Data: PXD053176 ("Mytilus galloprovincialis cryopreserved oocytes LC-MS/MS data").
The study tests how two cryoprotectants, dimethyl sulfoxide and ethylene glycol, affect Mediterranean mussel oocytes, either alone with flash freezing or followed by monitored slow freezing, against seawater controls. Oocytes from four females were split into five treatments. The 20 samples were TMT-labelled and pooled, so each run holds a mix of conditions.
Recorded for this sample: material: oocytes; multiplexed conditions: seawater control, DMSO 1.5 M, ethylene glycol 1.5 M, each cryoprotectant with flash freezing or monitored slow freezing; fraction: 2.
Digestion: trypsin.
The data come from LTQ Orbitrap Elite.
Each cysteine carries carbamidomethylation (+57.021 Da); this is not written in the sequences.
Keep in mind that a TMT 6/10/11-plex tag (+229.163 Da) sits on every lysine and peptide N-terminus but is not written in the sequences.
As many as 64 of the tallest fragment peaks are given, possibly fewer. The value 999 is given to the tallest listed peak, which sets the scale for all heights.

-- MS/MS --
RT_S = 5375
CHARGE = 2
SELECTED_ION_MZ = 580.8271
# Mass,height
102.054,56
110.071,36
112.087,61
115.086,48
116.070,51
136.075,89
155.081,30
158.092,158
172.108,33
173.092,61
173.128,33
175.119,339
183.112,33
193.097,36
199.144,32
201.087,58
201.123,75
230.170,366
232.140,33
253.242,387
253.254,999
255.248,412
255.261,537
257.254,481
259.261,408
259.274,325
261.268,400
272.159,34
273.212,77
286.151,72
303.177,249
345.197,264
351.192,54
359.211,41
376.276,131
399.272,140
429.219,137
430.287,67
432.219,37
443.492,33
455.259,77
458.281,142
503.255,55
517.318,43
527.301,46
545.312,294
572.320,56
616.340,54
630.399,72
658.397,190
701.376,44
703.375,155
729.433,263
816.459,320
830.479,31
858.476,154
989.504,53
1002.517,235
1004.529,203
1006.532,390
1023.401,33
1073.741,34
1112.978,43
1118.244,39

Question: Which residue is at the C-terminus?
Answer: The residue is arginine (R).

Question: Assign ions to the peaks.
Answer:
175.119,y(1) +R
232.140,y(2) +G
303.177,y(3) +A
432.219,y(4) +E
503.255,y(5) +A
616.340,y(6) +L
703.375,y(7) +S
816.459,y(8) +I
345.197,b(1) +D
458.281,b(2) +I
545.312,b(3) +S
658.397,b(4) +L
729.433,b(5) +A
858.476,b(6) +E
158.092,y(1)-NH3
286.151,y(3)-NH3
527.301,b(3)-H2O
430.287,a(2)
517.318,a(3)
630.399,a(4)
830.479,a(6)
272.159,int. SLA
102.054,immonium E
112.087,immonium R-NH3
230.170,tag ion

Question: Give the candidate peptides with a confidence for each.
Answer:
  DISLAEAGR 99%

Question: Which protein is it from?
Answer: Paired amphipathic helix protein Sin3a (MGAL_10B093461, A0A8B6GTB7), residues 408 to 416 (not unique: other genes encoding it, 1).

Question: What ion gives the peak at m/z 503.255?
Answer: The ion y(5) accounts for m/z 503.255: the last 5 residues (AEAGR), charge 1+.

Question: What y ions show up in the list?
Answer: y1, y2, y3, y4, y5, y6, y7 and y8.

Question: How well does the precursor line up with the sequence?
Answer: The theoretical m/z is 580.8273, which gives an error of -0.3 ppm.